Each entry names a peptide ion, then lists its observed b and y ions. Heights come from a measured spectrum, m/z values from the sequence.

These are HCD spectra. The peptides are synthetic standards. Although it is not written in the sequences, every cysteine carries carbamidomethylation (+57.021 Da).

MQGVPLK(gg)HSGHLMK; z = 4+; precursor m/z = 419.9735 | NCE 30
MZ: 147.113; abundance: 270; ion: y1
MZ: 260.106; abundance: 190; ion: b2
MZ: 264.652; abundance: 20; ion: y4 2+
MZ: 270.474; abundance: 20; ion: y7 3+
MZ: 278.153; abundance: 240; ion: y2
MZ: 317.128; abundance: 120; ion: b3
MZ: 336.679; abundance: 60; ion: y6 2+
MZ: 391.237; abundance: 100; ion: y3
MZ: 405.208; abundance: 150; ion: y7 2+
MZ: 416.196; abundance: 70; ion: b4
MZ: 421.233; abundance: 639; ion: y10 3+
MZ: 526.277; abundance: 230; ion: y8 2+
MZ: 528.296; abundance: 50; ion: y4
MZ: 582.819; abundance: 190; ion: y9 2+
MZ: 585.318; abundance: 80; ion: y5
MZ: 626.333; abundance: 50; ion: b6
MZ: 631.345; abundance: 999; ion: y10 2+
MZ: 672.350; abundance: 200; ion: y6
MZ: 680.880; abundance: 30; ion: y11 2+
MZ: 709.390; abundance: 20; ion: y12 2+
MZ: 809.409; abundance: 220; ion: y7
MZ: 1051.547; abundance: 50; ion: y8
MZ: 1164.631; abundance: 10; ion: y9

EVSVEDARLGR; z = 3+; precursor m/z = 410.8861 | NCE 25
MZ: 229.118; abundance: 30; ion: b2
MZ: 286.685; abundance: 250; ion: y5 2+
MZ: 344.198; abundance: 90; ion: y6 2+
MZ: 408.720; abundance: 629; ion: y7 2+
MZ: 458.254; abundance: 200; ion: y8 2+
MZ: 501.770; abundance: 999; ion: y9 2+
MZ: 544.261; abundance: 20; ion: b5
MZ: 551.304; abundance: 30; ion: y10 2+

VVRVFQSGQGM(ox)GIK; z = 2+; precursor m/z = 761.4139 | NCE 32
MZ: 147.113; abundance: 999; ion: y1
MZ: 260.197; abundance: 250; ion: y2
MZ: 317.218; abundance: 500; ion: y3
MZ: 355.245; abundance: 250; ion: b3
MZ: 454.314; abundance: 375; ion: b4
MZ: 521.275; abundance: 375; ion: y5
MZ: 529.791; abundance: 250; ion: b10 2+
MZ: 601.382; abundance: 375; ion: b5
MZ: 631.819; abundance: 250; ion: b12 2+
MZ: 816.473; abundance: 250; ion: b7
MZ: 1001.553; abundance: 624; ion: b9
MZ: 1058.574; abundance: 500; ion: b10
MZ: 1262.631; abundance: 500; ion: b12
MZ: 1375.715; abundance: 250; ion: b13

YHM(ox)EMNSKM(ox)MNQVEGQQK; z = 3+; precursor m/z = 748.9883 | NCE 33
MZ: 147.113; abundance: 93; ion: y1
MZ: 275.171; abundance: 70; ion: y2
MZ: 301.130; abundance: 999; ion: b2
MZ: 403.230; abundance: 23; ion: y3
MZ: 448.165; abundance: 70; ion: b3
MZ: 460.251; abundance: 232; ion: y4
MZ: 577.208; abundance: 23; ion: b4
MZ: 589.294; abundance: 232; ion: y5
MZ: 688.362; abundance: 186; ion: y6
MZ: 712.337; abundance: 23; ion: y12 2+
MZ: 816.421; abundance: 70; ion: y7
MZ: 822.291; abundance: 23; ion: b6
MZ: 899.400; abundance: 70; ion: y15 2+
MZ: 930.464; abundance: 139; ion: y8
MZ: 972.918; abundance: 139; ion: y16 2+
MZ: 1061.504; abundance: 23; ion: y9
MZ: 1208.540; abundance: 70; ion: y10

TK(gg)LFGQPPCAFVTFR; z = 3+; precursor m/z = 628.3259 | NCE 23
MZ: 344.193; abundance: 20; ion: b2
MZ: 395.216; abundance: 40; ion: b6 2+
MZ: 423.235; abundance: 30; ion: y3
MZ: 443.743; abundance: 30; ion: b7 2+
MZ: 457.277; abundance: 20; ion: b3
MZ: 492.269; abundance: 10; ion: b8 2+
MZ: 499.250; abundance: 20; ion: y8 2+
MZ: 522.303; abundance: 40; ion: y4
MZ: 547.776; abundance: 999; ion: y9 2+
MZ: 572.284; abundance: 10; ion: b9 2+
MZ: 604.345; abundance: 20; ion: b4
MZ: 607.803; abundance: 10; ion: b10 2+
MZ: 661.367; abundance: 10; ion: b5
MZ: 669.372; abundance: 60; ion: y5
MZ: 681.337; abundance: 10; ion: b11 2+
MZ: 740.409; abundance: 50; ion: y6
MZ: 770.392; abundance: 10; ion: y13 2+
MZ: 789.425; abundance: 380; ion: b6
MZ: 900.440; abundance: 40; ion: y7
MZ: 997.492; abundance: 140; ion: y8
MZ: 1094.545; abundance: 50; ion: y9

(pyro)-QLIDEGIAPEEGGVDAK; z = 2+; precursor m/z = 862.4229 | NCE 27
MZ: 147.113; abundance: 30; ion: y1
MZ: 218.150; abundance: 30; ion: y2
MZ: 333.177; abundance: 50; ion: y3
MZ: 338.207; abundance: 100; ion: b3
MZ: 451.217; abundance: 20; ion: y9 2+
MZ: 453.234; abundance: 200; ion: b4
MZ: 486.735; abundance: 10; ion: y10 2+
MZ: 489.267; abundance: 20; ion: y5
MZ: 546.288; abundance: 80; ion: y6
MZ: 582.277; abundance: 180; ion: b5
MZ: 639.298; abundance: 589; ion: b6
MZ: 675.331; abundance: 60; ion: y7
MZ: 752.383; abundance: 170; ion: b7
MZ: 804.373; abundance: 20; ion: y8
MZ: 823.420; abundance: 40; ion: b8
MZ: 901.426; abundance: 979; ion: y9
MZ: 972.463; abundance: 999; ion: y10
MZ: 1085.547; abundance: 90; ion: y11
MZ: 1142.569; abundance: 240; ion: y12
MZ: 1271.611; abundance: 20; ion: y13
MZ: 1386.638; abundance: 30; ion: y14

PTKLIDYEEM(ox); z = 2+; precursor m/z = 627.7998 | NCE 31
MZ: 166.053; abundance: 999; ion: y1
MZ: 199.108; abundance: 130; ion: b2
MZ: 295.096; abundance: 370; ion: y2
MZ: 327.203; abundance: 280; ion: b3
MZ: 416.234; abundance: 20; ion: b7 2+
MZ: 424.138; abundance: 60; ion: y3
MZ: 440.287; abundance: 370; ion: b4
MZ: 480.755; abundance: 60; ion: b8 2+
MZ: 545.277; abundance: 60; ion: b9 2+
MZ: 553.371; abundance: 300; ion: b5
MZ: 587.202; abundance: 100; ion: y4
MZ: 668.398; abundance: 200; ion: b6
MZ: 702.229; abundance: 50; ion: y5
MZ: 815.313; abundance: 20; ion: y6
MZ: 831.461; abundance: 130; ion: b7
MZ: 928.397; abundance: 60; ion: y7
MZ: 960.504; abundance: 220; ion: b8
MZ: 1056.492; abundance: 60; ion: y8
MZ: 1089.546; abundance: 180; ion: b9
MZ: 1157.539; abundance: 60; ion: y9